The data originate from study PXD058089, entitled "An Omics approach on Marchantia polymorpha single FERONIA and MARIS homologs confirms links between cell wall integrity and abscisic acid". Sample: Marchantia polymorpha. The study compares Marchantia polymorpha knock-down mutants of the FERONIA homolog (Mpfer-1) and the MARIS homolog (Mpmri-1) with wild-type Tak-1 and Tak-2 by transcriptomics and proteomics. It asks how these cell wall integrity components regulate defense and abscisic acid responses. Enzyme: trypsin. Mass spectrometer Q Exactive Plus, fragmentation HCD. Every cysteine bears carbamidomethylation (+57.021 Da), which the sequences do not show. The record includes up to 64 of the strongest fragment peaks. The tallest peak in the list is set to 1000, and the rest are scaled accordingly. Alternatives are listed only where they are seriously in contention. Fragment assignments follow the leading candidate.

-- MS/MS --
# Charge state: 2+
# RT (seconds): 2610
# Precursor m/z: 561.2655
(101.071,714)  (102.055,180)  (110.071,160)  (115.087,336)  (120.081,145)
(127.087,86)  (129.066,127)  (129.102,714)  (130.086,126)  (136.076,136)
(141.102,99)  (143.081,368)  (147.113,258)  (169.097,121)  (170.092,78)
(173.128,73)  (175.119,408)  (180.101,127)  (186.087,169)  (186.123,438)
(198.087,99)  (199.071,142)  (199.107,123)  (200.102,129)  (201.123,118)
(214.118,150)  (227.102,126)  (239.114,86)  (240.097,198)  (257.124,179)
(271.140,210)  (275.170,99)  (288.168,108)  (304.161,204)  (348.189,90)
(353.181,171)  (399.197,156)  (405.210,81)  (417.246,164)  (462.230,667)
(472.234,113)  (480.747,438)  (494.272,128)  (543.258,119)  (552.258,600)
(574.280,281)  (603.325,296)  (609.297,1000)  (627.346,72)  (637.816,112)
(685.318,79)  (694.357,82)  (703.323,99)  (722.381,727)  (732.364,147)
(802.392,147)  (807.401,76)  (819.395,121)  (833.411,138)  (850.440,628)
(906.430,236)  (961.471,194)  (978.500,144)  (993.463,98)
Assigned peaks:
175.119	y1 +R
304.161	y2 +E
417.246	y3 +L
603.325	y4 +W
732.364	y5 +E
819.395	y6 +S
906.430	y7 +S
993.463	y8 +S
198.087	b2-18
199.071	b2-17
101.071	a1
552.258	parent-18^2+
102.055	E immonium
Call: QSSSEWLER - secure, 99%
Molecular formula: C47H72N14O18 | Calculated mass: 1120.5149 Da | Bonds covered: 8 of 8 | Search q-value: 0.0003 | Residues the ladder does not order: none